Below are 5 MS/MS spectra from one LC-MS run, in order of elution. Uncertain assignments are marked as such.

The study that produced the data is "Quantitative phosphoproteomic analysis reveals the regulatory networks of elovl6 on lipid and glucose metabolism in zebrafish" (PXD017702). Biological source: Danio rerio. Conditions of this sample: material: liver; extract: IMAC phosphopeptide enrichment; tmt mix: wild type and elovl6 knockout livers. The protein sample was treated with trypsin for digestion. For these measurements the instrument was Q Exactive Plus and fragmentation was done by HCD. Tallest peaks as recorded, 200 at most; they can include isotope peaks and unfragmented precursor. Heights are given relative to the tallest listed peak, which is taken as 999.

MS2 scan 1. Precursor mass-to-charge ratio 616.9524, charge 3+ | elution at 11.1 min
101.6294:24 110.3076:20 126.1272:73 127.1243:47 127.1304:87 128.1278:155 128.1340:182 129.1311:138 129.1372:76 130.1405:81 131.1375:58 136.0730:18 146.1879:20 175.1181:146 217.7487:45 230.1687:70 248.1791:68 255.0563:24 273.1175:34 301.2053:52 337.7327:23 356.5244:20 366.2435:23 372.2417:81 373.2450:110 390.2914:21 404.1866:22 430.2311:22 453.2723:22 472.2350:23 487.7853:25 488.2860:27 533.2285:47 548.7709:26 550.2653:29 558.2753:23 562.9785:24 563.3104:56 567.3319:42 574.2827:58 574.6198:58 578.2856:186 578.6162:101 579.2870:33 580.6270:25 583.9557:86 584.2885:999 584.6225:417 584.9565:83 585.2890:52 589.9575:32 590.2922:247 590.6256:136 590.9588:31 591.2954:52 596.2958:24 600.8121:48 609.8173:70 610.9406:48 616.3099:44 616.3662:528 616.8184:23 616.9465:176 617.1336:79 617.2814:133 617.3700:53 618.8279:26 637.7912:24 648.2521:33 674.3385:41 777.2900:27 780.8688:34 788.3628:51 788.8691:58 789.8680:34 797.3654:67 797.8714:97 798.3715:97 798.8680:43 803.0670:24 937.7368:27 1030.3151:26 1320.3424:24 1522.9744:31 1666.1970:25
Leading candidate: [TMT6plex]-SK[TMT6plex]GSSS[Phospho]EDENDR
Estimated confidence: 80%
Alternatives: [TMT6plex]-SK[TMT6plex]GSS[Phospho]SEDENDR [10%]; [TMT6plex]-SK[TMT6plex]GS[Phospho]SSEDENDR [10%]
Positional isomers that this scan does not fully resolve.
From protein: Early endosome antigen 1 (si:ch73-95l15.5, E7F6F8)
Peak annotations under the best match:
175.1181  y1
404.1866  y3
533.2285  y4
648.2521  y5
777.2900  y6
337.7327  b2++
366.2435  b3++
453.2723  b5++
273.1175  y2-NH3
487.7853  b6-H3PO4++
609.8173  b8-H3PO4++
674.3385  b9-H3PO4++
788.8691  b11-H3PO4++
584.2885  parent-H3PO4+++
610.9406  parent-H2O+++
616.9465  parent+++
230.1687  tag ion
126.1272  reporter ion
127.1243  reporter ion
127.1304  reporter ion
128.1278  reporter ion
128.1340  reporter ion
129.1311  reporter ion
129.1372  reporter ion
130.1405  reporter ion
131.1375  reporter ion
488.2860  b6-H3PO4++ 13C
584.6225  parent-H3PO4+++ 13C
584.9565  parent-H3PO4+++ 13C2
585.2890  parent-H3PO4+++ 13C3
617.2814  parent+++ 13C

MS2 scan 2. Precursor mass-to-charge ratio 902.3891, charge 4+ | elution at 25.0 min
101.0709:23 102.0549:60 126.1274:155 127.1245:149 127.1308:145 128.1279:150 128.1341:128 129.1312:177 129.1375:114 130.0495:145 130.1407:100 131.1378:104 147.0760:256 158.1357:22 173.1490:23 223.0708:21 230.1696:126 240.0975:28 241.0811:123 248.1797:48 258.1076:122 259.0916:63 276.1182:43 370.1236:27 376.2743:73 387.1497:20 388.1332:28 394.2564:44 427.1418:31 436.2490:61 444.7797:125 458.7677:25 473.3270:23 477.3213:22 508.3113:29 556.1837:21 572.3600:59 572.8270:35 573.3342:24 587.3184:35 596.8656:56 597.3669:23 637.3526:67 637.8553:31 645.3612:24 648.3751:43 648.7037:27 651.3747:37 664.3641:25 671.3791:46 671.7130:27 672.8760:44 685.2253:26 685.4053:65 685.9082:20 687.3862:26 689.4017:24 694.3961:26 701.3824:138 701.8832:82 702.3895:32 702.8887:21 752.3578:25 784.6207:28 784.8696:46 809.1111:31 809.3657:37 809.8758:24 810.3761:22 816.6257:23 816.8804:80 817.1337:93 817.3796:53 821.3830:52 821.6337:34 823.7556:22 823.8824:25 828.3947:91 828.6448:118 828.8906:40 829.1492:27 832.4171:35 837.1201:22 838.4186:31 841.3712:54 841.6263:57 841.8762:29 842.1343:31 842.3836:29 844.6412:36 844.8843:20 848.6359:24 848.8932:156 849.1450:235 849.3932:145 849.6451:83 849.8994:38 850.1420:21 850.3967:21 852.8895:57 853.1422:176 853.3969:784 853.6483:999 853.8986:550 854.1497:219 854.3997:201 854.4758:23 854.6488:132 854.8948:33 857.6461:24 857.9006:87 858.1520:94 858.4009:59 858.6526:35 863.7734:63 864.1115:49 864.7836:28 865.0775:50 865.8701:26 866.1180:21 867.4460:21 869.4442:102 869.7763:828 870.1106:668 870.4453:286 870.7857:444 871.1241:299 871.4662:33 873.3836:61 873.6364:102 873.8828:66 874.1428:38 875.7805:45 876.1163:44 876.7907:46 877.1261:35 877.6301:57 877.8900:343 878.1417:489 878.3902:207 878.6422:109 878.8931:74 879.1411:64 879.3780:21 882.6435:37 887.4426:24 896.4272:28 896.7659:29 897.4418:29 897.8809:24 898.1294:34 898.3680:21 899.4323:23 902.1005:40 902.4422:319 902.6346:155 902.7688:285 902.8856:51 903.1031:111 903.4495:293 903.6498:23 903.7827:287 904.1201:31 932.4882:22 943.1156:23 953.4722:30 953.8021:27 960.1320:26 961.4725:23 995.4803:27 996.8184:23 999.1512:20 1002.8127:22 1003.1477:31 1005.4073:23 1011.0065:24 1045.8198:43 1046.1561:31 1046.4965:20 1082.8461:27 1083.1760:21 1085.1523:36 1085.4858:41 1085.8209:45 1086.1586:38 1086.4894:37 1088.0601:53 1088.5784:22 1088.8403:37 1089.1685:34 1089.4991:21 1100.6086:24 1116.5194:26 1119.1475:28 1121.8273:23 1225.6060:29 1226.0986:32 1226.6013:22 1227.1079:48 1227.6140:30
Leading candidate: not identified

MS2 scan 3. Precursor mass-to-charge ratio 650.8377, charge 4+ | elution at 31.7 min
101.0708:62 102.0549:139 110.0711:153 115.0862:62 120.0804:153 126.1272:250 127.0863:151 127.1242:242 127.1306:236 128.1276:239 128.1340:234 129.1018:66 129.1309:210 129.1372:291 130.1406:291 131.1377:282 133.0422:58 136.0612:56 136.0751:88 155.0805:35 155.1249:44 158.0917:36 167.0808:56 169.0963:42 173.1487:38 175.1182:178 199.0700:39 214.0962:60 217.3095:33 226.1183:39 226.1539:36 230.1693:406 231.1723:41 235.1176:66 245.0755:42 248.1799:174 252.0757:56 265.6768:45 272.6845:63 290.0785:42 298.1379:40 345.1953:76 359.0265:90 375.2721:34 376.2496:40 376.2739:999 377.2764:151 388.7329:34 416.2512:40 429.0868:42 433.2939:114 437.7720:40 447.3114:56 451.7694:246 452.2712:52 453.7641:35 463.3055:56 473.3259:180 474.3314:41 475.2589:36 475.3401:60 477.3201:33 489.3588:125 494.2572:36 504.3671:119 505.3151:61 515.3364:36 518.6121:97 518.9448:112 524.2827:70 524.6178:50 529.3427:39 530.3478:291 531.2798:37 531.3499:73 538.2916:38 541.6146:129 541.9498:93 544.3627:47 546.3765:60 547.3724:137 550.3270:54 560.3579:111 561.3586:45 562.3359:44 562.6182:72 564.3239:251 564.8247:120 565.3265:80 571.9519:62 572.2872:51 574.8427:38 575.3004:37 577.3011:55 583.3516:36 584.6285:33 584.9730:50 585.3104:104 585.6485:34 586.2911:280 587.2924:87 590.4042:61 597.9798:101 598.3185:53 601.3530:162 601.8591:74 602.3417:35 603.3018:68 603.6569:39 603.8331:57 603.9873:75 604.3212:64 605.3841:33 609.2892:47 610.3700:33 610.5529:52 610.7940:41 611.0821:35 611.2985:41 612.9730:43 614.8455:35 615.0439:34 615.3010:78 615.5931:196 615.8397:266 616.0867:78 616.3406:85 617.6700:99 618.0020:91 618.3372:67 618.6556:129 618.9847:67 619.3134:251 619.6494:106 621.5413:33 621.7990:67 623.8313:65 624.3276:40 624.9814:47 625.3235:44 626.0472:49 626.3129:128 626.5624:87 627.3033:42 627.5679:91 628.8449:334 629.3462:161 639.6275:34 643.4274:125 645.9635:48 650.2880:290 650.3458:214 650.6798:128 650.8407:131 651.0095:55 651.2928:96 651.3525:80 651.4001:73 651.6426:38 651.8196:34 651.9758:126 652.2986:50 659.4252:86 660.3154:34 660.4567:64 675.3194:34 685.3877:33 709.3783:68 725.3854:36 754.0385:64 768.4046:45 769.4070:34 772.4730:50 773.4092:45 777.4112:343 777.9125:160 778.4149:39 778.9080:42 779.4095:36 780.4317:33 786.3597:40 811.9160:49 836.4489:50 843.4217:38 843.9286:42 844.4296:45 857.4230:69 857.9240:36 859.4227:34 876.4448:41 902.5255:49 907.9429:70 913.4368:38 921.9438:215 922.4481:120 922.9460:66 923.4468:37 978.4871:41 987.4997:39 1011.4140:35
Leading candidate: no peptide assigned

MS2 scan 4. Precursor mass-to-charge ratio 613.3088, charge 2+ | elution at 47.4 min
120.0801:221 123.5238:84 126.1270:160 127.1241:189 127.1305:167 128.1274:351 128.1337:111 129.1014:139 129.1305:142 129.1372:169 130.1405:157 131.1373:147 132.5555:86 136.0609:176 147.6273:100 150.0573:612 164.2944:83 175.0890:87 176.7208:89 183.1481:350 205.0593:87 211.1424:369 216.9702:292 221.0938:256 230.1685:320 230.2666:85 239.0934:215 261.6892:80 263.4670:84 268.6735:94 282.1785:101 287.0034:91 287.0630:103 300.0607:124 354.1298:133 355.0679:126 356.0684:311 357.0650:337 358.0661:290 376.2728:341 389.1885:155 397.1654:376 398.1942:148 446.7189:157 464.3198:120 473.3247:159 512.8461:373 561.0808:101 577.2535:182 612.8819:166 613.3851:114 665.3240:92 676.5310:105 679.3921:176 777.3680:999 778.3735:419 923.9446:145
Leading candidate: no reliable match

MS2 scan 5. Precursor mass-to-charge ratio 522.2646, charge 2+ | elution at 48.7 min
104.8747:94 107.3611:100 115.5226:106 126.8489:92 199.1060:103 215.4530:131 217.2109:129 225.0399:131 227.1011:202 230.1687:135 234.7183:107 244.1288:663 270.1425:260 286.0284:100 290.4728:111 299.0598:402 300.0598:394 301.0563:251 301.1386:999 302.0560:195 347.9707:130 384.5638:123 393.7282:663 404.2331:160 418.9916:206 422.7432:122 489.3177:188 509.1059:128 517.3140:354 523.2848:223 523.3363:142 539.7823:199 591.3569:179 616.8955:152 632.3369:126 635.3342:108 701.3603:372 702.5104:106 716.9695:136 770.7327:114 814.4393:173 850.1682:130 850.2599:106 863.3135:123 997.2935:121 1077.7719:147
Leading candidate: [TMT6plex]-SSIDS[Phospho]LL
Estimated confidence: 85%
Alternatives: none
Modified residues: a TMT 6/10/11-plex tag on the N-terminus and phosphorylation on S5
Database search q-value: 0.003
From protein: E-selectin precursor (sele, A0A8M1NL34)
Stretches of unproven order: S1-S2, S5-L7
Peak annotations:
404.2331  b2
517.3140  b3
632.3369  b4
701.3603  b5-H3PO4
814.4393  b6-H3PO4
489.3177  a3
230.1687  tag ion